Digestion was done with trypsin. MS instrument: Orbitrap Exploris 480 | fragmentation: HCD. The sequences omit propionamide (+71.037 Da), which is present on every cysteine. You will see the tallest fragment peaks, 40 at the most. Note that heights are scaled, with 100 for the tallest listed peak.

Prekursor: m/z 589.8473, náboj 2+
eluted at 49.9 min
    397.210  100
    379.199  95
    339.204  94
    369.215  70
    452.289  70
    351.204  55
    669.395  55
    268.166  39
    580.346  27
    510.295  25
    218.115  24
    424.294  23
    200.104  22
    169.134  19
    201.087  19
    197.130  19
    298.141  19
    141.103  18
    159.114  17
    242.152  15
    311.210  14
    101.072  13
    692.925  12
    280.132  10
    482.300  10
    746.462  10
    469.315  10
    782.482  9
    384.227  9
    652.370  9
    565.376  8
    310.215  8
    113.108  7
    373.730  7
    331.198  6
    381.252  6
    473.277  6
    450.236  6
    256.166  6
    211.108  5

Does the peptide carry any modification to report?
Yes; cyclisation to pyroglutamate on the N-terminus.

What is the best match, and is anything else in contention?
(pyro)-QVSVIPVAALQA (99%)

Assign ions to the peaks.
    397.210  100 b4
    379.199  95 b4-18
    339.204  94 internal PVAA
    369.215  70 a4
    452.289  70 internal PVAAL
    351.204  55 n/a
    669.395  55 y7
    268.166  39 internal PVA
    580.346  27 internal PVAALQ
    510.295  25 b5
    218.115  24 y2
    424.294  23 n/a
    200.104  22 y2-18
    169.134  19 n/a
    201.087  19 y2-17
    197.130  19 n/a
    298.141  19 b3
    141.103  18 n/a
    159.114  17 n/a
    242.152  15 internal VAA
    311.210  14 n/a
    101.072  13 imm Q
    692.925  12 n/a
    280.132  10 b3-18
    482.300  10 a5
    746.462  10 n/a
    469.315  10 n/a
    782.482  9 y8
    384.227  9 y4-18
    652.370  9 y7-17
    565.376  8 n/a
    310.215  8 internal VIP
    113.108  7 n/a
    373.730  7 n/a
    331.198  6 y3
    381.252  6 internal IPVA
    473.277  6 y5
    450.236  6 n/a
    256.166  6 internal AAL
    211.108  5 b2

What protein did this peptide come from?
Large ribosomal subunit protein bL27 (rpmA, A0A1M6FIC6, Desulfofundulus thermosubterraneus), residues 78 to 89.

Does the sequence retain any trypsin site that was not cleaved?
It has none.